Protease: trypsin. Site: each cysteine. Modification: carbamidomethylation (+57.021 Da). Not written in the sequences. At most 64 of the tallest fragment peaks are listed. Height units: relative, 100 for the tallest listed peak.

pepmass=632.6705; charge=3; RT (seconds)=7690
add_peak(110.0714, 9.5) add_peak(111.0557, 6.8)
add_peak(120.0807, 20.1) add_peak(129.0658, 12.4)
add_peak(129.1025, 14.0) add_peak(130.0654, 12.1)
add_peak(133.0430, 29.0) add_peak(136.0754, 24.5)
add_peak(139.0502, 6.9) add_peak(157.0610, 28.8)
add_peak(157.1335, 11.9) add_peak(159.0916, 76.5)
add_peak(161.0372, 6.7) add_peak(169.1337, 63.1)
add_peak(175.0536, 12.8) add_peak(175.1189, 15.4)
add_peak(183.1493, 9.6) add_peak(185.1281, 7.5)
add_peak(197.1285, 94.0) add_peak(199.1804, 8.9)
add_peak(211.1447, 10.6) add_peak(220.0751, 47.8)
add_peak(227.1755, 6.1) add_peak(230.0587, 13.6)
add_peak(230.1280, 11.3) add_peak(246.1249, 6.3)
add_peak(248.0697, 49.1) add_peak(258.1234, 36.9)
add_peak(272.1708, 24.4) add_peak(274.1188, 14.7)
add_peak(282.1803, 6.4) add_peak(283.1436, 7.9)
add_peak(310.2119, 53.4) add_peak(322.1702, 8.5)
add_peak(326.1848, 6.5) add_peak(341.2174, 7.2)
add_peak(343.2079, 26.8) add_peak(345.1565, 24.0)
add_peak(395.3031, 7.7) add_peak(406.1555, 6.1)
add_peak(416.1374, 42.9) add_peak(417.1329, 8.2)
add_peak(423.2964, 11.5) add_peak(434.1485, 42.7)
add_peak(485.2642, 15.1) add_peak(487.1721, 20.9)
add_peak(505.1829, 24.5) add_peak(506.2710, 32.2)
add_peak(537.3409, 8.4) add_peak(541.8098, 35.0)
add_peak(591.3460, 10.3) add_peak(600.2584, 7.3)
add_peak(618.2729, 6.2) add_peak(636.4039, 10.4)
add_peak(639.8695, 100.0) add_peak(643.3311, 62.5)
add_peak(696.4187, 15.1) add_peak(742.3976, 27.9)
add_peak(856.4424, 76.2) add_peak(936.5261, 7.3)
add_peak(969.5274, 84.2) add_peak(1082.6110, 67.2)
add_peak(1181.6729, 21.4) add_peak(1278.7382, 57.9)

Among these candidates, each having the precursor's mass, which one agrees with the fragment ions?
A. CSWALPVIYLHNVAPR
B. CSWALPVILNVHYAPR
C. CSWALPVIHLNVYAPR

CSWALPVILNVHYAPR, listed as B. Matched fragment ions of the b and y series: 16 for A, 21 for B and 17 for C.

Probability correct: 99%
Peak annotations:
- immonium H, 110.07
- a1, 133.04
- immonium Y, 136.08
- AL-CO internal, 157.13
- immonium W, 159.09
- PV-CO internal, 169.13
- y1, 175.12
- LP-CO internal, 183.15
- AL internal, 185.13
- PV internal, 197.13
- IL-CO internal, 199.18
- LP internal, 211.14
- a2, 220.08
- IL internal, 227.18
- b2-H2O, 230.06
- WA-CO internal, 230.13
- SW-CO internal, 246.12
- b2, 248.07
- WA internal, 258.12
- y2, 272.17
- SW internal, 274.12
- ALP internal, 282.18
- LPV internal, 310.21
- y5²⁺, 322.17
- y3-NH3, 326.18
- ILN internal, 341.22
- y3, 343.21
- SWA internal, 345.16
- a3, 406.16
- b3-H2O, 416.14
- LPVI internal, 423.30
- b3, 434.15
- y8²⁺, 485.26
- b4-H2O, 487.17
- b4, 505.18
- y4, 506.27
- PVILN internal, 537.34
- y9²⁺, 541.81
- y10²⁺, 591.35
- b5-H2O, 600.26
- b5, 618.27
- PVILNV internal, 636.40
- y11²⁺, 639.87
- y5, 643.33
- y12²⁺, 696.42
- y6, 742.40
- y7, 856.44
- y8, 969.53
- y9, 1082.61
- y10, 1181.67
- y11, 1278.74